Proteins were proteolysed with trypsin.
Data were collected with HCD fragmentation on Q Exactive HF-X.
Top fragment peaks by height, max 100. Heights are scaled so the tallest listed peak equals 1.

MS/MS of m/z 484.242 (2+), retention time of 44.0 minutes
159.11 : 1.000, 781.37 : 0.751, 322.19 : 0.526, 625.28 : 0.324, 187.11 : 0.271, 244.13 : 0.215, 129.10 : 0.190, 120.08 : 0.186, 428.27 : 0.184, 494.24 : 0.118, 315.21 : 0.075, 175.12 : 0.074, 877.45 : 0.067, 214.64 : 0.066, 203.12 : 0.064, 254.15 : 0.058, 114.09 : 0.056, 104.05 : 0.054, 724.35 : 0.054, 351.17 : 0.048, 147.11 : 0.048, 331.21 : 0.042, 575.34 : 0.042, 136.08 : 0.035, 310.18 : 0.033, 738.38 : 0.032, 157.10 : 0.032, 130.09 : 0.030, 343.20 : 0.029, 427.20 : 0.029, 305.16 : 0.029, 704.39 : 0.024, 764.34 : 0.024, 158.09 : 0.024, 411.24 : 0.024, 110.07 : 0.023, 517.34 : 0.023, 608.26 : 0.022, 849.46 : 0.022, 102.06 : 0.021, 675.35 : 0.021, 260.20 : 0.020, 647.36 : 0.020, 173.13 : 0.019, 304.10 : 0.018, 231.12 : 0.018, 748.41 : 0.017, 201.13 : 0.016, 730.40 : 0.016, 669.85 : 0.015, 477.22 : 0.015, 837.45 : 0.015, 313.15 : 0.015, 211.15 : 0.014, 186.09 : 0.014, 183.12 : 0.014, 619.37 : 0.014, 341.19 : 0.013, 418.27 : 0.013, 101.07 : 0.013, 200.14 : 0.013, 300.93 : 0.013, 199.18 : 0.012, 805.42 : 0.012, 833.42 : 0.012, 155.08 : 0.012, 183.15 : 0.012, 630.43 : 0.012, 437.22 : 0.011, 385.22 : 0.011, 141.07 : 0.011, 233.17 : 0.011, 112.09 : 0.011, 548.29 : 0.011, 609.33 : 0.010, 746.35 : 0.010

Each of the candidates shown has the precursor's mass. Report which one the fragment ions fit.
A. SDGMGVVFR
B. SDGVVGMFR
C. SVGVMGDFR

Choice C (SVGVMGDFR). Ion matches (b and y): 2 for A, 3 for B and 11 for C.

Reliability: 0.99
Fragment assignments:
imm. M 104.05
imm. R-NH3 112.09
imm. F 120.08
internal VG-CO 129.10
internal VG 157.10
y1-NH3 158.09
a2 159.11
y1 175.12
b2 187.11
b3 244.13
internal MGD 304.10
y2-NH3 305.16
y5^2+ 313.15
a4 315.21
y2 322.19
b4 343.20
y3 437.22
y4-NH3 477.22
y4 494.24
y5-NH3 608.26
y5 625.28
y6 724.35
y7-NH3 764.34
y7 781.37
Apparently also in the isolation window: IDRYVTEFPGVR, 3+, precursor 484.60. Ions: y3 331.21, b3 385.22, y4 428.27, b4 548.29, y5 575.34, b5 647.36, b6 748.41, b7 877.45